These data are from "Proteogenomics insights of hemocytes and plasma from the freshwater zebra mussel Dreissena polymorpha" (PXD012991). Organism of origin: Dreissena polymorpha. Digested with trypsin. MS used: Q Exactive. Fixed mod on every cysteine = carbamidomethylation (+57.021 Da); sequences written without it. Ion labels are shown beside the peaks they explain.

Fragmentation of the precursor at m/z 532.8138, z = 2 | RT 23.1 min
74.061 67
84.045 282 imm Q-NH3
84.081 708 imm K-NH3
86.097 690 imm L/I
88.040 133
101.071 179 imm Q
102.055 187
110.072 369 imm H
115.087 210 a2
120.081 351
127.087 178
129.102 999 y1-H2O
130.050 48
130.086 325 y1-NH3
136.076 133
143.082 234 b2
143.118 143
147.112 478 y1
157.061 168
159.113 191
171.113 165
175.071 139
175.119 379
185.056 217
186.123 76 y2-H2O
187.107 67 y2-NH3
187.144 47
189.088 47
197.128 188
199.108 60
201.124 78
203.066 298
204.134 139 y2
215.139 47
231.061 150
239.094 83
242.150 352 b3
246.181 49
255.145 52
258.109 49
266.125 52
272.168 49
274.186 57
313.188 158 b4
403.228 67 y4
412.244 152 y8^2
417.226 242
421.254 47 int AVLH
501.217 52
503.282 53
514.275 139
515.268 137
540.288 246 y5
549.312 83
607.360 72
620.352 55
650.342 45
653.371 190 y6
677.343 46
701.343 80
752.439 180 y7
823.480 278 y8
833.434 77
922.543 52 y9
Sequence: AAVAVLHQAGK (prob. 0.99)
Elemental formula: C47H81N15O13
Precursor mass error: -0.7 ppm
Backbone bonds with an ion: 8 of 10
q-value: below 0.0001
Stretches of unproven order: Q8-A9